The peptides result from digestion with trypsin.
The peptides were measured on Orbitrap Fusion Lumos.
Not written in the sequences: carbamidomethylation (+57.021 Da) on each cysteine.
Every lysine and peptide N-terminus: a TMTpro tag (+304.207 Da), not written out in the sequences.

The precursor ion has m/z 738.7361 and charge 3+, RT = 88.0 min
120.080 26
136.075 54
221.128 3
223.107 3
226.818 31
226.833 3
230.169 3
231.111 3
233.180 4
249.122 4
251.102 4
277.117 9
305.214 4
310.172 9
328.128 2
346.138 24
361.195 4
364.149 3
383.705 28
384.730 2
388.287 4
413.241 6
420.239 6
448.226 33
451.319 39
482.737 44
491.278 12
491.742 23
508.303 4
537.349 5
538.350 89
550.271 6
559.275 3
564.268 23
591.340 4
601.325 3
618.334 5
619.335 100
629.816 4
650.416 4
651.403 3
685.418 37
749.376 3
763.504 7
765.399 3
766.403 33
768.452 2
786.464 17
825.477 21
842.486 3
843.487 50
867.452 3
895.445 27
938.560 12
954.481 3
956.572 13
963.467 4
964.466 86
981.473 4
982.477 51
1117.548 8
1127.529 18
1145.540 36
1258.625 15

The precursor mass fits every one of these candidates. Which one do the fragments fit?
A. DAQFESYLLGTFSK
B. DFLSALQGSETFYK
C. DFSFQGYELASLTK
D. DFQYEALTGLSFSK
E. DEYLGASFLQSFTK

A fits best. Per candidate, the matched b and y ions number 14 for A, 2 for B, 2 for C, 4 for D and 3 for E.

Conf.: 0.99
Fragment assignments: {"y1 +K": 451.32, "y2 +S": 538.35, "y3 +F": 685.42, "y4 +T": 786.46, "y5 +G": 843.49, "y6 +L": 956.57, "b1 +D": 420.24, "b2 +A": 491.28, "b3 +Q": 619.34, "b4 +F": 766.40, "b5 +E": 895.45, "b6 +S": 982.48, "b7 +Y": 1145.54, "b8 +L": 1258.63, "y4-H2O": 768.45, "y4-H2O^2+": 384.73, "y5-H2O": 825.48, "y5-H2O^2+": 413.24, "y6-H2O": 938.56, "b3-H2O": 601.33, "b4-NH3": 749.38, "b6-H2O": 964.47, "b7-H2O": 1127.53, "a3": 591.34, "a5": 867.45, "a6": 954.48, "a7": 1117.55, "internal-TF-CO": 221.13, "internal-SY-CO": 223.11, "internal-TF-H2O": 231.11, "internal-TF": 249.12, "internal-SY": 251.10, "internal-FE": 277.12, "internal-FES-H2O": 346.14, "internal-FES": 364.15, "immonium F": 120.08, "immonium Y": 136.08, "intact tag": 305.21}